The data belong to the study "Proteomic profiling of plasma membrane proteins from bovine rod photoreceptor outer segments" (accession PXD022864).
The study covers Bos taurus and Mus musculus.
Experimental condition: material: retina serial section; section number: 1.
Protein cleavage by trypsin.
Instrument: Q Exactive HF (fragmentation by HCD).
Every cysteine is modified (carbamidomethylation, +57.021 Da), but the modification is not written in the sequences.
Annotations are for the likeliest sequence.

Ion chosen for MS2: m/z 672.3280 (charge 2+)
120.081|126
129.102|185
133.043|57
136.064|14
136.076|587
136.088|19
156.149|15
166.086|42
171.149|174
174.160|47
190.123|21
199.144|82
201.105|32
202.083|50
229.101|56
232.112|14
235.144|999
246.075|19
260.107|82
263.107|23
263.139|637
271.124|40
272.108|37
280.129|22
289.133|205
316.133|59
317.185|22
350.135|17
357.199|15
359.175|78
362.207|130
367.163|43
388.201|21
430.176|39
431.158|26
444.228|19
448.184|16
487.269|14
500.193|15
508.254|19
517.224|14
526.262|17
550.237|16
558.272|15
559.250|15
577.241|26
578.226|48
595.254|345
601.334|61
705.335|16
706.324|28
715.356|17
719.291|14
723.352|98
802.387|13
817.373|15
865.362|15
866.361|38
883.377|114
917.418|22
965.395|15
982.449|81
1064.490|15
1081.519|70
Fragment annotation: [(166.086, "y1+ +F"), (280.129, "y2+ +N"), (367.163, "y3+ +S"), (595.254, "y5+ +PM"), (723.352, "y6+ +K"), (883.377, "y7+ +C"), (982.449, "y8+ +V"), (1081.519, "y9+ +V"), (263.139, "b2+ +YV"), (362.207, "b3+ +V"), (350.135, "y3-NH3+"), (577.241, "y5-H2O+"), (578.226, "y5-NH3+"), (705.335, "y6-H2O+"), (706.324, "y6-NH3+"), (865.362, "y7-H2O+"), (866.361, "y7-NH3+"), (1064.490, "y9-NH3+"), (235.144, "a2+"), (171.149, "internal VV-CO"), (199.144, "internal VV"), (201.105, "internal PM-CO"), (202.083, "internal SN"), (229.101, "internal PM"), (232.112, "internal VC-CO"), (260.107, "internal VC"), (289.133, "internal CK"), (316.133, "internal PMS"), (359.175, "internal VVC"), (388.201, "internal VCK"), (430.176, "internal PMSN"), (444.228, "internal KPMS"), (487.269, "internal VVCK"), (517.224, "internal CKPM"), (120.081, "imm F"), (133.043, "imm C(cam)"), (136.076, "imm Y")]
Interpretation: YVVVCKPMSNF 99%
Molecular formula: C61H94N14O16S2
Theoretical neutral mass: 1342.6414 Da
Error: +0.1 ppm
Cleavages seen: 8 of 10
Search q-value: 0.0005
Peptide ends: one end was not made by the enzyme